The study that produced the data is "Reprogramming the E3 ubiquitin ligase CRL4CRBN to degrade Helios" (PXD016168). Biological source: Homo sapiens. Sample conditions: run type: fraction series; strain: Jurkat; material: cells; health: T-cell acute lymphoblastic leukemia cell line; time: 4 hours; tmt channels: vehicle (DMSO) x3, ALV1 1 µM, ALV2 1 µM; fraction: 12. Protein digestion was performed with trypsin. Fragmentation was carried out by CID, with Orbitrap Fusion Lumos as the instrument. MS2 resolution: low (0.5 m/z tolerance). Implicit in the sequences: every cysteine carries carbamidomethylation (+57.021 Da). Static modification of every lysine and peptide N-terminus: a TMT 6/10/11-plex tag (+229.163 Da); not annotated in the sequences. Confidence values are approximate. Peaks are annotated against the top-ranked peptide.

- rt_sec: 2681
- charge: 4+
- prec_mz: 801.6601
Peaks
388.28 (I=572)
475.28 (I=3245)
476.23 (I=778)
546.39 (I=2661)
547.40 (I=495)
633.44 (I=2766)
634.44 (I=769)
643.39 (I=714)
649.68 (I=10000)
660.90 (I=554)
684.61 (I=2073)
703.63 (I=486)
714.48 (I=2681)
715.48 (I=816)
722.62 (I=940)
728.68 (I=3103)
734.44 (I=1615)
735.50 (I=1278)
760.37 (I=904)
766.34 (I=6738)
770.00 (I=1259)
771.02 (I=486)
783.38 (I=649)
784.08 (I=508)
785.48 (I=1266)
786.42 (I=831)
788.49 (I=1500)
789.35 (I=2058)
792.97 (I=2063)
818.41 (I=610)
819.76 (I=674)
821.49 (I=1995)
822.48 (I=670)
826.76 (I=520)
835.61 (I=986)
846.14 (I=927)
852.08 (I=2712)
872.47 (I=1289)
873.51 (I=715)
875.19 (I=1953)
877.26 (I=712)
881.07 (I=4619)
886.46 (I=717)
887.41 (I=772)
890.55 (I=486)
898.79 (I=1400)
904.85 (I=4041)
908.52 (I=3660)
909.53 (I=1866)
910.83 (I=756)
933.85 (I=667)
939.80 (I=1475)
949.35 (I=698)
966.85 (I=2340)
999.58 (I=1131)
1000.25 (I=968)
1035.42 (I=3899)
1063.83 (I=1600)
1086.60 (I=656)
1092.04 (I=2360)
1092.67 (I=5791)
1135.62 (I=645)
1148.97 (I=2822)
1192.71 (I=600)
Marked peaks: b8 2+ at 649.68, b16 2+ at 1035.42, y9 at 908.52, y4 at 475.28, b19 2+ at 1148.97, y6 at 633.44, b5 at 714.48, y5 at 546.39, b18 2+ at 1092.04, y8 at 821.49, y9 iso1 at 909.53, y7 at 734.44, b17 2+ at 1063.83, b15 2+ at 999.58, b5 iso1 at 715.48, y4 iso1 at 476.23, y6 iso1 at 634.44, b4 at 643.39, b12 2+ at 877.26, b14 2+ at 949.35, b11 2+ at 819.76, y8 iso1 at 822.48, y12 at 1135.62, y3 at 388.28, y17 2+ at 784.08, y5 iso1 at 547.40, y9-H2O at 890.55
Shortlist:
1) VNEAAPEKPQDDSGTAGGISSTSASVNR (prob. 99%)
Calculated monoisotopic mass: 3202.6108 Da | Precursor mass error: +0.2 ppm | Bonds covered: 17 of 27 | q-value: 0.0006 | Protein match: E3 ubiquitin-protein ligase UBR4 (UBR4, Q5T4S7) | Residues whose order the peaks leave open: V1-A4, P6-K8, P9-D11, S13-G14, V26-R28